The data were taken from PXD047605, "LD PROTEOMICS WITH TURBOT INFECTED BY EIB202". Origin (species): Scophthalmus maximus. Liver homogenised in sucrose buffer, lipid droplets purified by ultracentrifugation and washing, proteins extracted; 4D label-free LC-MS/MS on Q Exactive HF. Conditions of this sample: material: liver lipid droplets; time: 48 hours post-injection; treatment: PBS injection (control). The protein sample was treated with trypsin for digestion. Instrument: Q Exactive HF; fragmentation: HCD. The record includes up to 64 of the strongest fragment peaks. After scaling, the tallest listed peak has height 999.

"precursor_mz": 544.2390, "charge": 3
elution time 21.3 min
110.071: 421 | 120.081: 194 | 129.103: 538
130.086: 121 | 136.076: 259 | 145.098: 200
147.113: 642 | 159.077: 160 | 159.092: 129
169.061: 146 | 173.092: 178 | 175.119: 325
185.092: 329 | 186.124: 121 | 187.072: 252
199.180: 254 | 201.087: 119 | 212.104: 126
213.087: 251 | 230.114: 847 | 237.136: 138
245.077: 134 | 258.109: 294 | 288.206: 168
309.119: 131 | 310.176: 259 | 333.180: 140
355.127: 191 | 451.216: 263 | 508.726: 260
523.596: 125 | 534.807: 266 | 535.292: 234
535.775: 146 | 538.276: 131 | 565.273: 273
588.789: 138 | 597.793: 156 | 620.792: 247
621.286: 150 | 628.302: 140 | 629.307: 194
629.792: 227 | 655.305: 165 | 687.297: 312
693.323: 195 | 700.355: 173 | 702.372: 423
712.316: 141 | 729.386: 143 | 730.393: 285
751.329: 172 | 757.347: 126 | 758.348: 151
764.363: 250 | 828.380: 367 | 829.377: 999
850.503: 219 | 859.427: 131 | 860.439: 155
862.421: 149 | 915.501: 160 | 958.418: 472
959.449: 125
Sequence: EGADEIDHAEM[+15.9949]ELR, 99%
Molecular formula: C65H103N19O28S; Theoretical neutral mass: 1629.6941 Da; Precursor error: +0.7 ppm; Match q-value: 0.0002
Explained peaks:
110.07	immonium H
159.08	a2
169.06	b2-H2O
175.12	y1
187.07	b2
230.11	a3
258.11	b3
288.21	y2
355.13	b4-H2O
451.22	y7++
508.73	y8++
565.27	y9++
597.79	y10-CH4SO++
620.79	y10-H2O++
621.29	y10-NH3++
629.79	y10++
655.31	y11-CH4SO++
687.30	y11++
693.32	y5
751.33	y13++
764.36	y6